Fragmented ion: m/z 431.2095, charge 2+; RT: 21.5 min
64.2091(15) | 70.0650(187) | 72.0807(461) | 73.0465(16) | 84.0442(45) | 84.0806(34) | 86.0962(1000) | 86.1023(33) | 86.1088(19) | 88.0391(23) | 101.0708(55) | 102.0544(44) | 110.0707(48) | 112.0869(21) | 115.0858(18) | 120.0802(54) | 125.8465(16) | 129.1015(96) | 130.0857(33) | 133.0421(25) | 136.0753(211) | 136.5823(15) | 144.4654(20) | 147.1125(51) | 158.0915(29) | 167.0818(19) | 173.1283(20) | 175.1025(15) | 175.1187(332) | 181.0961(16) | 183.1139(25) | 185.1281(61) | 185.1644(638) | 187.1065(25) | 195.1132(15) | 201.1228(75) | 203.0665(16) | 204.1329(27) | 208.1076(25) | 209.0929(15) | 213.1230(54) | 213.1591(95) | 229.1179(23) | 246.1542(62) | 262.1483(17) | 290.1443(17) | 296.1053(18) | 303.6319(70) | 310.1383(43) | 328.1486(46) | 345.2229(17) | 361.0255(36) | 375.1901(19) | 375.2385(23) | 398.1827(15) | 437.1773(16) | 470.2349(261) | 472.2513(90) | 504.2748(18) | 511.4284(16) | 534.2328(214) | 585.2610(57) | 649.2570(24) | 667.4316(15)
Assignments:
- immonium L/I, 86.0962
- a2+, 185.1644
- immonium V, 72.0807
- y1+, 175.1187
- y4-CH4SO+, 470.2349
- y4+, 534.2328
- immonium P, 70.0650
- b2+, 213.1591
- y5-CH4SO+, 585.2610
- y1-NH3+, 158.0915
- y5+, 649.2570
- immonium D, 88.0391
- immonium R-NH3, 112.0869
- y2+, 290.1443
- y3+, 437.1773
Potential peptides: {"LVDPM(ox)DR": "99%"}
Formula: C35H60N10O13S
Calculated monoisotopic mass: 860.4062 Da
Mass error: -2.0 ppm
Explained intensity: 65%
Cleavages seen: 5 of 6
Measured neutral mass: 860.404 Da

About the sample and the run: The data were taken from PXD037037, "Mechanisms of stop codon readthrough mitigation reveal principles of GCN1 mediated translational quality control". Species listed for the study: Caenorhabditis elegans and Homo sapiens. The protein sample was treated with trypsin for digestion. Acquisition details: instrument Q Exactive HF, fragmentation HCD.